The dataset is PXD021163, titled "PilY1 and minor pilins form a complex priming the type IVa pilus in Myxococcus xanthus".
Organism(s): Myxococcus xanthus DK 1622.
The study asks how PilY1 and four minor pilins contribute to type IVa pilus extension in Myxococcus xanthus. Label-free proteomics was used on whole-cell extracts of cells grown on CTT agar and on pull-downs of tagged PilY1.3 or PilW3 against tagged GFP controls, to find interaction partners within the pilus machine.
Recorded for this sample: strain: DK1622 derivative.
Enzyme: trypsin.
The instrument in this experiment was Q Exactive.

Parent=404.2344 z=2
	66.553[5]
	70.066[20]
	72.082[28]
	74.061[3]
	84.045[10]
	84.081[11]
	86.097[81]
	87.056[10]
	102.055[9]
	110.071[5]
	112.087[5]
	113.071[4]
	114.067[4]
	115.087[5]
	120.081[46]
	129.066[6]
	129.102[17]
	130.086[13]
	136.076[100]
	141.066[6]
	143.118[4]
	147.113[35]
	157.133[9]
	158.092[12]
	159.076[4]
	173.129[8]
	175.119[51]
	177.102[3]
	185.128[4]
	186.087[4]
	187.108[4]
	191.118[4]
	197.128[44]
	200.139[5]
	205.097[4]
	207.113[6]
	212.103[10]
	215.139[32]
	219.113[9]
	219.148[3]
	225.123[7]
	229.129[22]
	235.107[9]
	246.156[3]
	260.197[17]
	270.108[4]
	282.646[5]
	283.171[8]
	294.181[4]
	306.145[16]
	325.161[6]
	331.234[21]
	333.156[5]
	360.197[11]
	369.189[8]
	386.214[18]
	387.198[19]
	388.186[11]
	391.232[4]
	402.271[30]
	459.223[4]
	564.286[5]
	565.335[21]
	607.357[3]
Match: ELYAAIK
Confidence: 99%
Modified residues: none | Calculated monoisotopic mass: 806.4538 Da | Error: +0.5 ppm | Backbone bonds with an ion: 5 of 6 | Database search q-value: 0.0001 | Source protein: Adenosylhomocysteinase (ahcY, Q1CY84) | Location: 172-178 | Observed mass: 806.454 Da | Order not fixed by the main ion series: E1-L2
Ions assigned:
	66.553[5] = unassigned
	70.066[20] = unassigned
	72.082[28] = unassigned
	74.061[3] = unassigned
	84.045[10] = E-H2O immonium
	84.081[11] = K-NH3 immonium
	86.097[81] = L/I immonium
	87.056[10] = unassigned
	102.055[9] = a1
	110.071[5] = unassigned
	112.087[5] = unassigned
	113.071[4] = unassigned
	114.067[4] = unassigned
	115.087[5] = unassigned
	120.081[46] = unassigned
	129.066[6] = unassigned
	129.102[17] = y1-H2O
	130.086[13] = y1-NH3
	136.076[100] = Y immonium
	141.066[6] = unassigned
	143.118[4] = unassigned
	147.113[35] = y1
	157.133[9] = internal AI-CO
	158.092[12] = unassigned
	159.076[4] = unassigned
	173.129[8] = unassigned
	175.119[51] = unassigned
	177.102[3] = unassigned
	185.128[4] = internal AI
	186.087[4] = unassigned
	187.108[4] = unassigned
	191.118[4] = unassigned
	197.128[44] = unassigned
	200.139[5] = unassigned
	205.097[4] = unassigned
	207.113[6] = internal YA-CO
	212.103[10] = unassigned
	215.139[32] = a2
	219.113[9] = unassigned
	219.148[3] = unassigned
	225.123[7] = b2-H2O
	229.129[22] = unassigned
	235.107[9] = internal YA
	246.156[3] = unassigned
	260.197[17] = y2
	270.108[4] = unassigned
	282.646[5] = unassigned
	283.171[8] = y5(2+)
	294.181[4] = unassigned
	306.145[16] = internal YAA
	325.161[6] = unassigned
	331.234[21] = y3
	333.156[5] = unassigned
	360.197[11] = unassigned
	369.189[8] = unassigned
	386.214[18] = unassigned
	387.198[19] = unassigned
	388.186[11] = b3-H2O
	391.232[4] = unassigned
	402.271[30] = y4
	459.223[4] = b4-H2O
	564.286[5] = unassigned
	565.335[21] = y5
	607.357[3] = unassigned